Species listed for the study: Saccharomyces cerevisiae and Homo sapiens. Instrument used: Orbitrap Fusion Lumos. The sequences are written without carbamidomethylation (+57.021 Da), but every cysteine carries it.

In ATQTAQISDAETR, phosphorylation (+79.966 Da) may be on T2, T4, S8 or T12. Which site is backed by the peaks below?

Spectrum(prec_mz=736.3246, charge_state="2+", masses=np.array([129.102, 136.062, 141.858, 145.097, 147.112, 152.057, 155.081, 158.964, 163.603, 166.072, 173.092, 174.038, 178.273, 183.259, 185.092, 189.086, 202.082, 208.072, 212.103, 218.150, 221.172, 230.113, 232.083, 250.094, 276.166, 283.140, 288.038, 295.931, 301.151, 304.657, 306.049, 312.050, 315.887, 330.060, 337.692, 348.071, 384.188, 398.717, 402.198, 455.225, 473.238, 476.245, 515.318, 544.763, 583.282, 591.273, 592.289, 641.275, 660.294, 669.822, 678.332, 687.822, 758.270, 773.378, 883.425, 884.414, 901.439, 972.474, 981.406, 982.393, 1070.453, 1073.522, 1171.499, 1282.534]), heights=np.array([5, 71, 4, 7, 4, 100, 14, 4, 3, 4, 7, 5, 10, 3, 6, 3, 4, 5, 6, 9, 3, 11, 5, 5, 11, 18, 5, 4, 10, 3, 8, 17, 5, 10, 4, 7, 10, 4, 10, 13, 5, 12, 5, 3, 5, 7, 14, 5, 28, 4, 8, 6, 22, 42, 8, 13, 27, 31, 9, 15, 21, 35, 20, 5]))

The site turns out to be S8: ATQTAQIS[Phospho]DAETR. There is a fit between b(4) at 402.198, y(6) at 758.270 and y(9) at 1070.453 and S8, and none between b(4) at 402.198, y(6) at 758.270 and y(9) at 1070.453 and T4. Putting the modification on S8 matches y(2) at 276.166, y(4) at 476.245 and y(5) at 591.273; putting it on T12 does not. Modification at S8 explains y(6) at 758.270, y(9) at 1070.453 and y(10) at 1171.499; modification at T2 does not.

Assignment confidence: 0.99
Matched peaks: 773.38 (y(7)-H3PO4), 1073.52 (y(10)-H3PO4), 972.47 (y(9)-H3PO4), 660.29 (y(6)-H3PO4), 901.44 (y(8)-H3PO4), 758.27 (y(6)), 1070.45 (y(9)), 1171.50 (y(10)), 283.14 (b(3)-H2O), 982.39 (y(8)-NH3), 155.08 (b(2)-H2O), 455.23 (b(5)-H2O), 476.25 (y(4)), 230.11 (int TQ), 276.17 (y(2)), 402.20 (b(4)), 384.19 (b(4)-H2O), 301.15 (b(3)), 981.41 (y(8)-H2O), 173.09 (b(2)), 145.10 (a(2)), 591.27 (y(5)), 212.10 (int TQ-H2O), 583.28 (b(6)-H2O), 1282.53 (y(11)-NH3), 641.28 (y(11)-H2O++), 473.24 (b(5))